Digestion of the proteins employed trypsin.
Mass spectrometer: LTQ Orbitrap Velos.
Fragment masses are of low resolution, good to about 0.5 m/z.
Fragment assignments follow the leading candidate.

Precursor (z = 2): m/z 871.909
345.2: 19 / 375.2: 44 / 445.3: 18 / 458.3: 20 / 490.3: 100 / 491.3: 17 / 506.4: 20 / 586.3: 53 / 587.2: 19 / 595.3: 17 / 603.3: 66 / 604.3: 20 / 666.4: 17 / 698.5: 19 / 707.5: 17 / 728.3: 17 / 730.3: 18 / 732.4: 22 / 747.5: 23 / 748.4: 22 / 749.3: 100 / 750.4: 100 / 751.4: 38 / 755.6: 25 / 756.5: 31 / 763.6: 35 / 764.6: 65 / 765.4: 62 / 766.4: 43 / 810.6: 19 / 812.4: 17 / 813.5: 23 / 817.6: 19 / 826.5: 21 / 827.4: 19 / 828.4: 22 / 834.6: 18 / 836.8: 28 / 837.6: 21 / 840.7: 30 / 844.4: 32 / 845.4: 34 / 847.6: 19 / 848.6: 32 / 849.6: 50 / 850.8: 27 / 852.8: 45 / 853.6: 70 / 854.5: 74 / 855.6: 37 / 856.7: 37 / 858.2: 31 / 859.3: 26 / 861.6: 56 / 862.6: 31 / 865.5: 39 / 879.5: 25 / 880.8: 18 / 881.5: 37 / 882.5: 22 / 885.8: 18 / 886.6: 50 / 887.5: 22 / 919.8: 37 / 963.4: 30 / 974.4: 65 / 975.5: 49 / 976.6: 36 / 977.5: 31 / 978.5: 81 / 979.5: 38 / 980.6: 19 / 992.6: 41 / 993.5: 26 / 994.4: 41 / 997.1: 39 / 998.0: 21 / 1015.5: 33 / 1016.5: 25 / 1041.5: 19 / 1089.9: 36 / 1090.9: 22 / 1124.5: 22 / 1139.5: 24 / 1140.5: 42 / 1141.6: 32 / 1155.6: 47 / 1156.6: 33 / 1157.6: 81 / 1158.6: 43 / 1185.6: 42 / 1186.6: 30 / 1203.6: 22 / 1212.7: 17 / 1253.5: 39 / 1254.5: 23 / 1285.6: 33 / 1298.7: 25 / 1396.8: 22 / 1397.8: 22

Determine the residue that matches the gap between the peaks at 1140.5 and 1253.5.
The distance between the peaks is 113.0, which fits the residue mass of leucine or isoleucine (L/I), 113.1.

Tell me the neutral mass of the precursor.
A neutral mass of 1741.803 Da follows from (m/z − 1.00728) × 2.

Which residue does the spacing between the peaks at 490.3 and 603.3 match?
Taking the difference yields 113.0, in agreement with leucine or isoleucine (L/I), residue mass 113.1.

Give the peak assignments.
- y3, 375.2
- b4, 458.3
- y4, 490.3
- y4 M+1, 491.3
- b5, 586.3
- b5 M+1, 587.2
- y5, 603.3
- y5 M+1, 604.3
- y11^2, 707.5
- b6, 749.3
- y6, 766.4
- b7-H2O, 844.4
- y7, 881.5
- y7 M+1, 882.5
- y8, 994.4
- b9, 1140.5
- b9 M+1, 1141.6
- y9, 1157.6
- y9 M+1, 1158.6
- b10, 1253.5
- b10 M+1, 1254.5
- y10, 1285.6

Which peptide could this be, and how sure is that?
  DVDQQYLDYLDSLR 0.99

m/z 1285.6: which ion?
The peak at m/z 1285.6 is the ion y10, which here means the last 10 residues (QYLDYLDSLR), charge 1+.

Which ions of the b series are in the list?
b4, b5, b6, b9 and b10.

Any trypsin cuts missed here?
Missed cleavages: none.